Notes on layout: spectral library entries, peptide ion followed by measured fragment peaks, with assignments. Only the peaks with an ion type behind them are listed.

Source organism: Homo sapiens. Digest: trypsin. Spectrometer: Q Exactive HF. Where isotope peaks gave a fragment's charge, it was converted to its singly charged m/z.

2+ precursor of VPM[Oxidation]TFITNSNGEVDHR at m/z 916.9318
169.13 5 a2
175.12 20 y1
197.13 6 b2
245.10 15 int PM[Oxidation]
249.09 4 int M[Oxidation]T
294.17 7 y2-H2O
312.18 100 y2
328.13 6 int PM[Oxidation]T-H2O
346.14 7 int PM[Oxidation]T
427.21 8 y3
493.21 10 int PM[Oxidation]TF
526.28 7 y4
592.28 3 b5
606.30 4 int PM[Oxidation]TFI
712.34 5 y6
826.38 5 y7
913.41 7 y8
1027.46 11 y9
1111.49 4 y10-NH3
1128.50 47 y10
1241.59 19 y11
1388.64 16 y12
1489.69 14 y13
Estimated confidence: very strong

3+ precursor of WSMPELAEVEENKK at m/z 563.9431
147.11 26 y1
159.09 100 immonium W
246.12 6 a2
256.11 11 b2-H2O
275.21 12 y2
340.19 35 int PEL
372.23 5 y3-NH3
387.14 7 b3-H2O
389.25 16 y3
411.22 7 int PELA
500.28 10 y4-H2O
518.30 15 y4
629.32 9 y5-H2O
639.33 5 int PELAEV
647.34 38 y5
746.41 27 y6
875.45 27 y7
946.49 44 y8
1059.57 16 y9
1188.60 6 y10
1285.66 19 y11
Estimated confidence: very strong